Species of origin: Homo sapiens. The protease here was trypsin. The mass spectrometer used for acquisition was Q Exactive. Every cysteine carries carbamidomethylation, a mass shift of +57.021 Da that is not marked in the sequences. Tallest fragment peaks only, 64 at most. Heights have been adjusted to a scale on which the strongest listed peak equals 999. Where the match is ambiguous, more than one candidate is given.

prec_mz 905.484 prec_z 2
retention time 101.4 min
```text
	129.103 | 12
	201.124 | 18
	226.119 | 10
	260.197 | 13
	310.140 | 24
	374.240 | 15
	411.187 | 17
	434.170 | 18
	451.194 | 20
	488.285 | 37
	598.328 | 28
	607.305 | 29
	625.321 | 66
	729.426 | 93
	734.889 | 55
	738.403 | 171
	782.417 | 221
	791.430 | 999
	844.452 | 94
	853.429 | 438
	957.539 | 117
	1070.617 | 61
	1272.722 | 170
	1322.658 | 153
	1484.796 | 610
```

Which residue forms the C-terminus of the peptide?
Leucine or isoleucine, written L/I.

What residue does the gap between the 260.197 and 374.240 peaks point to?
The gap equals 114.043 and corresponds to asparagine (N), which has a residue mass of 114.043.

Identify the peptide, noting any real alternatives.
DLPPDTTLLDLQNNKI (confidence 99%)

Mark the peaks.
| m/z | ion |
|---|---|
| 201.124 | a2 |
| 260.197 | y2 |
| 310.140 | PPD internal |
| 374.240 | y3 |
| 411.187 | PPDT internal |
| 488.285 | y4 |
| 625.321 | PPDTTL internal |
| 729.426 | y6 |
| 782.417 | y14-H2O++ |
| 791.430 | y14++ |
| 844.452 | y7 |
| 853.429 | b8 |
| 957.539 | y8 |
| 1070.617 | y9 |
| 1272.722 | y11 |
| 1484.796 | y13 |

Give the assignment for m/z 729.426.
The ion observed at m/z 729.426 is y6. It represents the last 6 residues (LQNNKI), charge 1+.

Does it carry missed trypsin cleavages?
Missed sites: 1, after K15.